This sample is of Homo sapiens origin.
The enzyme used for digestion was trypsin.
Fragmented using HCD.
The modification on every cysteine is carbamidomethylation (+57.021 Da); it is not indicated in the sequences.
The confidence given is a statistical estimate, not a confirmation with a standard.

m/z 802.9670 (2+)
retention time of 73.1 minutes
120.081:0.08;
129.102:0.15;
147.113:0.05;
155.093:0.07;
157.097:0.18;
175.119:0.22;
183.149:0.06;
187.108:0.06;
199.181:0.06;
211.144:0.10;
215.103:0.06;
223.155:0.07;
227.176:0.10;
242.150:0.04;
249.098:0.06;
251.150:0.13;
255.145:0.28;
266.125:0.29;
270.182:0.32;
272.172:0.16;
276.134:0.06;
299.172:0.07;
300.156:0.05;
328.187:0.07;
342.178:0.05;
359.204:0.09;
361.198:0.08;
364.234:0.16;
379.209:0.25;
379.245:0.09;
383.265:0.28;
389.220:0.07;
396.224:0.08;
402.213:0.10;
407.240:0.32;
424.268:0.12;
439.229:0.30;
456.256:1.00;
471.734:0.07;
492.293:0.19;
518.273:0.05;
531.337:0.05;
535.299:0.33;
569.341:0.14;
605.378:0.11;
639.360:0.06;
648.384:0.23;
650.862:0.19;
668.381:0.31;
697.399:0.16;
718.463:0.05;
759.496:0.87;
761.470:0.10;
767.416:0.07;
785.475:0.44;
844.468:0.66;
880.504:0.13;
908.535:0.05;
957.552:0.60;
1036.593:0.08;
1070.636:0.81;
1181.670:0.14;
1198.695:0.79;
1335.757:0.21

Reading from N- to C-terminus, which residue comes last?
R = arginine.

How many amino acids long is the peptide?
The peptide has 13 residues.

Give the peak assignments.
y1	175.12
y3	359.20
y4	456.26
y5	569.34
y6	697.40
y7	844.47
y8	957.55
y9	1070.64
y10	1198.70
y11	1335.76
y11 2+	668.38
b1	157.10
b2	270.18
b3	407.24
b4	535.30
b5	648.38
b6	761.47
b7	908.54
b8	1036.59
y3-NH3	342.18
y4-NH3	439.23
y10-NH3	1181.67
b4-NH3	518.27
a1	129.10
a3	379.25
internal IP-CO	183.15
internal LI-CO	199.18
internal IP	211.14
internal LH-CO	223.16
internal LI	227.18
internal QL	242.15
internal LH	251.15
internal HQ	266.13
internal FQ	276.13
internal LHQ	379.21
internal IFQ	389.22
internal LHQL	492.29
Imm-F	120.08

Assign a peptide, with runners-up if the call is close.
  [Carbamyl]-LLHQLIFQIPPSR (confident, 98%)

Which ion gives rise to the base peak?
Peak m/z 456.256 -> y4: the last 4 residues (PPSR), charge 1+.

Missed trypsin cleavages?
Missed sites: 0.

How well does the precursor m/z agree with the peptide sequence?
The theoretical m/z is 802.9672, which gives an error of -0.2 ppm.

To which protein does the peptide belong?
Acidic fibroblast growth factor intracellular-binding protein (FIBP, O43427), residues 76 to 88.